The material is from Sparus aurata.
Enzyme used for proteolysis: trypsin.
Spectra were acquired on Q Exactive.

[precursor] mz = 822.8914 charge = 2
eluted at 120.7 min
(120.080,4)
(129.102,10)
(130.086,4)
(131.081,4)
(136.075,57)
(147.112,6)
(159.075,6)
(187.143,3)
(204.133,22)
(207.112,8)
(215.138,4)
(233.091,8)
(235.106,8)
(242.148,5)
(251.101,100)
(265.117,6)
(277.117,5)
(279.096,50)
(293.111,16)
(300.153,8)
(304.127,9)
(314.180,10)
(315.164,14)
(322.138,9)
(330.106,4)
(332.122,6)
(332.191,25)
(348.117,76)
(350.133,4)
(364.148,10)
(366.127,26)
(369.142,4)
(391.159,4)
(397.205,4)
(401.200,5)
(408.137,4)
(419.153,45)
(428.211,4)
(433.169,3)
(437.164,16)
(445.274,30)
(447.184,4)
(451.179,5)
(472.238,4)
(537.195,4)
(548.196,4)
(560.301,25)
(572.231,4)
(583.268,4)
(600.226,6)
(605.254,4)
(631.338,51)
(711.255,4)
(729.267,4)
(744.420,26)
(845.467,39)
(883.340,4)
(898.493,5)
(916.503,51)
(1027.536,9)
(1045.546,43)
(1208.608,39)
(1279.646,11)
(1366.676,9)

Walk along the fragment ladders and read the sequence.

The neutral mass calculated from the precursor m/z 822.8914 and charge 2+ is 1643.768 Da.

We read the y series from the C-terminus, starting from water plus a proton (19.018):
y1 147.112: +128.094 = K
y2 204.133: +57.021 = G
y3 332.191: +128.058 = Q
y4 445.274: +113.083 = L/I
y5 560.301: +115.027 = D
y6 631.338: +71.037 = A
y7 744.420: +113.082 = L/I
y8 845.467: +101.047 = T
y9 916.503: +71.036 = A
y10 1045.546: +129.043 = E
y11 1208.608: +163.062 = Y
y12 1279.646: +71.038 = A
y13 1366.676: +87.030 = S
What is left from the last y ion to MH+: 278.10 = a gap, perhaps D + Y, or F + M

b series read N-terminus first; origin at a proton (1.007):
b2 279.096: +278.089 = a gap, perhaps D + Y, or M + M(+15.99)
b3 366.127: +87.031 = S
b4 437.164: +71.037 = A
b5 600.226: +163.062 = Y
b6 729.267: +129.041 = E

Sequence with mass gaps: (278.089 Da)SAYEATLADLQGK. Read L as L or I.

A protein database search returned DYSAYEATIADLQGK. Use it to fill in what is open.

278.089 = DY (calculated 278.090)
Peptide mass: 1643.768 Da (calculated).

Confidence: 0.99
Fragment ions: 129.102 (y1-H2O) | 130.086 (y1-NH3) | 131.081 (int SA-CO) | 136.075 (Y immonium) | 147.112 (y1) | 159.075 (int SA) | 187.143 (int TI-CO) | 204.133 (y2) | 207.112 (int AY-CO) | 215.138 (int TI) | 235.106 (int AY) | 242.148 (int LQ) | 251.101 (a2) | 265.117 (int YE-CO) | 279.096 (b2) | 293.111 (int YE) | 300.153 (int IAD) | 304.127 (int YSA-H2O) | 314.180 (y3-H2O) | 315.164 (y3-NH3) | 322.138 (int YSA) | 332.191 (y3) | 348.117 (b3-H2O) | 364.148 (int AYE) | 366.127 (b3) | 401.200 (int TIAD) | 419.153 (b4-H2O) | 428.211 (int ADLQ) | 437.164 (b4) | 445.274 (y4) | 451.179 (int SAYE) | 560.301 (y5) | 572.231 (a5) | 600.226 (b5) | 631.338 (y6) | 711.255 (b6-H2O) | 729.267 (b6) | 744.420 (y7) | 845.467 (y8) | 883.340 (b8-H2O) | 898.493 (y9-H2O) | 916.503 (y9) | 1027.536 (y10-H2O) | 1045.546 (y10) | 1208.608 (y11) | 1279.646 (y12) | 1366.676 (y13)